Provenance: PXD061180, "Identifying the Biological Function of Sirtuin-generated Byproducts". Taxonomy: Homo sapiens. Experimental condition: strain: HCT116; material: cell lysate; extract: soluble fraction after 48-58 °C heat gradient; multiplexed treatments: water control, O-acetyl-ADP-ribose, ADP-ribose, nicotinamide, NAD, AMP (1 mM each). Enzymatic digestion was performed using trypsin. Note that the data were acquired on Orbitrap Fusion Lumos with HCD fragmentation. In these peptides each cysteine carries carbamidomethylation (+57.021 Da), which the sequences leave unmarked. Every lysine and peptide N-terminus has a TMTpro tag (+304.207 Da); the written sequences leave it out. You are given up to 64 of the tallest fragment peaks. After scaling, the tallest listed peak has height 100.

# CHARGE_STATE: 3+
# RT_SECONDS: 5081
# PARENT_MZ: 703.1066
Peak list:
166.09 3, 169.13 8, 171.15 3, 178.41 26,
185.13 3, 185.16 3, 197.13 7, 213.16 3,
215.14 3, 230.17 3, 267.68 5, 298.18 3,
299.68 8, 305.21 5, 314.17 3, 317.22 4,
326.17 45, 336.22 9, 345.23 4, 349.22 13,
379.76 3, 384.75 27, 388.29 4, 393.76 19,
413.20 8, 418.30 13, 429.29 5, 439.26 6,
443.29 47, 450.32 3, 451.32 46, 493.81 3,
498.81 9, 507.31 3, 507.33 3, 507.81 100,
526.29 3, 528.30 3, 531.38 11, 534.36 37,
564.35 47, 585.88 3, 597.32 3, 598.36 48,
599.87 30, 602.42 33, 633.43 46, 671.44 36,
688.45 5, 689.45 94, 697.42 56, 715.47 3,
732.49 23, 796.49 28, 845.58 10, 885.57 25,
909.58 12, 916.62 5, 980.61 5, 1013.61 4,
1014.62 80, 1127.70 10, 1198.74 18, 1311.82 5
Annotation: 451.32 = y1 | 598.36 = y2 | 299.68 = y2++ | 697.42 = y3 | 349.22 = y3++ | 796.49 = y4 | 909.58 = y5 | 980.61 = y6 | 418.30 = b1 | 531.38 = b2 | 602.42 = b3 | 689.45 = b4 | 885.57 = b6 | 1014.62 = b7 | 1127.70 = b8 | 1198.74 = b9 | 1311.82 = b10 | 534.36 = y2-CH4SO | 267.68 = y2-CH4SO++ | 633.43 = y3-CH4SO | 317.22 = y3-CH4SO++ | 732.49 = y4-CH4SO | 845.58 = y5-CH4SO | 916.62 = y6-CH4SO | 671.44 = b4-H2O | 169.13 = internal PV-CO | 185.13 = internal LA | 185.16 = internal LV-CO | 197.13 = internal PV | 213.16 = internal LV | 314.17 = internal ELA | 326.17 = internal PVE | 413.20 = internal SPVE | 439.26 = internal PVEL | 305.21 = intact tag
Putative peptide: ILASPVELALVVM(ox)K
Match confidence: confident, 99%
Modifications: oxidation on M13 | Backbone bonds with an ion: 12 of 13 | Protein's organism: Homo sapiens | Residues the ladder does not order: P5-V6